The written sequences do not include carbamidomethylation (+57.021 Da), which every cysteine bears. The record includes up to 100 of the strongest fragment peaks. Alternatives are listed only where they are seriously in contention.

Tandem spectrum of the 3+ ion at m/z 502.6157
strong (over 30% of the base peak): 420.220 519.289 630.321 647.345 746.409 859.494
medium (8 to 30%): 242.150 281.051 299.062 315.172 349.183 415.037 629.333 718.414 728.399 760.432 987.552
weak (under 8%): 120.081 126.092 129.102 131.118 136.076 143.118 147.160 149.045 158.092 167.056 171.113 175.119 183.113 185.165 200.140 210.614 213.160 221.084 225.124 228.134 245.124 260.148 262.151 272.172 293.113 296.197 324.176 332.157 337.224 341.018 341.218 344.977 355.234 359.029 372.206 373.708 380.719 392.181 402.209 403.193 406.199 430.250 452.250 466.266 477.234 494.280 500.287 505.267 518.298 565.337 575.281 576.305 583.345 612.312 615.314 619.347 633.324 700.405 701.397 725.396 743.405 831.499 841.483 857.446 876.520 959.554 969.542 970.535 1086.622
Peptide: [Acetyl]-KAIYEVLQVASSR
Assignment confidence: moderate, 65%
Could also be: K[Acetyl]AIYEVLQVASSR, very weak, 20%
The fragments leave the site open.
Neutral mass: 1504.825 Da
What each peak is, assuming the first: imm(Y) = 136.076, a1 = 143.118, y1-NH3 = 158.092, b1 = 171.113, y1 = 175.119, int VL-CO = 185.165, int QV-CO = 200.140, y4++ = 210.614, int VL = 213.160, b2-NH3 = 225.124, int QV = 228.134, b2 = 242.150, y2-NH3 = 245.124, y5++ = 260.148, y2 = 262.151, int YE = 293.113, b5-H2O++ = 315.172, b5++ = 324.176, y3-NH3 = 332.157, b3-H2O = 337.224, int VLQ = 341.218, y3 = 349.183, b3 = 355.234, y7-NH3++ = 372.206, b6++ = 373.708, y7++ = 380.719, int YEV = 392.181, y4-H2O = 402.209, y4-NH3 = 403.193, int IYE = 406.199, y4 = 420.220, b7++ = 430.250, int AIYE = 477.234, b8++ = 494.280, b4-H2O = 500.287, int IYEV = 505.267, b4 = 518.298, y5 = 519.289, y10++ = 576.305, a5 = 619.347, b5-H2O = 629.333, b5 = 647.345, a6 = 718.414, b6-H2O = 728.399, y7-NH3 = 743.405, b6 = 746.409, y7 = 760.432, a7 = 831.499, b7-H2O = 841.483, b7 = 859.494, a8 = 959.554, b8-H2O = 969.542, b8 = 987.552, b9 = 1086.622

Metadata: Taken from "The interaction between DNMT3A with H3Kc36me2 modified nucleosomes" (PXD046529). The biological material was derived from Homo sapiens. Conditions of this sample: material: recombinant DNMT3A1 (1-427) in complex with H3Kc36me2 nucleosomes; treatment: EDC/sulfo-NHS cross-linking; extract: gel bands above DNMT3A1 1-427, tryptic digest. Protein cleavage by trypsin. Instrument | Orbitrap Fusion Lumos.